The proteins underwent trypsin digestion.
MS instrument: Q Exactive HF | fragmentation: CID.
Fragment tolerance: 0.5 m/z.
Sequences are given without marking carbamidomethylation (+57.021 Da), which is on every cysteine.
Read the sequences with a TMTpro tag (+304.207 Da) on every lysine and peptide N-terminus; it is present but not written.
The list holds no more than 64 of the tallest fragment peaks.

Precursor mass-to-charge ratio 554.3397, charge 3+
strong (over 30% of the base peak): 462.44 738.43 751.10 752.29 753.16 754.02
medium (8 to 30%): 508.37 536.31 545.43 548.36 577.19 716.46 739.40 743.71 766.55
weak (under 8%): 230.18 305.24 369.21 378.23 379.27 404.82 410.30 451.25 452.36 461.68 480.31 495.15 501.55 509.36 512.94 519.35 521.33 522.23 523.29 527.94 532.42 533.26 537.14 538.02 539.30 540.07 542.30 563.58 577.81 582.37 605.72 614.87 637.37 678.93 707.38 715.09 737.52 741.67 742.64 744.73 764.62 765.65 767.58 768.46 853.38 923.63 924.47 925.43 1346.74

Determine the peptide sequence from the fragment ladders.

Converting the precursor at m/z 554.3397 (3+) to neutral mass gives 1659.997 Da.

y series (read from the C-terminus; start 19.018, water plus a proton):
y1 451.25: +432.23 = K(+304.21)
y2 508.37: +57.12 = G
y3 637.37: +129.00 = E
y4 738.43: +101.06 = T
y5 853.38: +114.95 = D
y6 924.47: +71.09 = A
MH+ - last y ion: 736.53 = K(+304.21) with the terminal +304.21

b series, read from the N-terminus, starting from a proton (1.007):
b1 737.52: +736.51 = K(+304.21) with the terminal +304.21
b? 923.63: +186.11 = a gap that could be W, or A + D, or E + G, or S + V

Peptide matched to the spectrum: KADTEGK, computed mass 1659.998 Da.

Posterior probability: 0.99
Explained peaks: 462.44 = b3++, 738.43 = y4+, 508.37 = y2+, 739.40 = y4+ M+1, 548.36 = precursor-H2O+++, 577.19 = b5++, 404.82 = b2++, 924.47 = y6+, 737.52 = b1+, 451.25 = y1+, 509.36 = y2+ M+1, 512.94 = b4++, 637.37 = y3+, 923.63 = b3+, 853.38 = y5+, 925.43 = y6+ M+1